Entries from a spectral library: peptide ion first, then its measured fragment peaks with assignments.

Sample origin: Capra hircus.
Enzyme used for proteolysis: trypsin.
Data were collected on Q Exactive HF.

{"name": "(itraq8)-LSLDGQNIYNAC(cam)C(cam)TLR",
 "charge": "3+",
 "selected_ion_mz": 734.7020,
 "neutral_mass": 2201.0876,
 "ms2": [[101.071, 111, "imm Q"], [133.043, 117, "imm C(cam)"], [136.076, 684, "imm Y"], [139.086, 92], [141.093, 111], [141.103, 91], [145.101, 163], [147.059, 82], [147.109, 220], [149.116, 103], [158.093, 123, "y1-17"], [173.056, 92, "DG internal"], [173.128, 99, "SL-28 internal"], [175.119, 439, "y1"], [186.087, 200, "GQ internal"], [200.140, 178], [201.124, 100, "SL internal"], [201.182, 170], [203.183, 136], [205.191, 83], [219.193, 201], [221.194, 116], [223.202, 81], [226.082, 118], [278.113, 122, "YN internal"], [283.103, 146], [288.205, 125, "y2"], [304.225, 81], [305.209, 234], [316.151, 86, "SLD internal"], [349.151, 78, "YNA internal"], [389.251, 111, "y3"], [390.302, 106, "a1"], [418.293, 939, "b1"], [451.316, 125], [487.315, 344, "b2-18"], [498.241, 89], [505.325, 582, "b2"], [514.242, 71], [516.248, 80], [516.787, 100], [548.366, 151], [549.280, 213, "y4"], [590.413, 99, "a3"], [600.400, 138, "b3-18"], [605.389, 124], [618.410, 263, "b3"], [709.313, 335, "y5"], [716.423, 286], [780.350, 470, "y6"], [790.472, 187, "b5"], [807.485, 147], [877.363, 154, "y7-17"], [890.516, 96], [894.392, 725, "y7"], [905.362, 78], [918.516, 450, "b6"], [1004.564, 71, "a7"], [1032.561, 629, "b7"], [1040.435, 117, "y8-17"], [1057.455, 999, "y8"], [1067.449, 86], [1170.544, 88, "y9"], [1284.587, 89, "y10"]]}
Estimated confidence: confident, 99%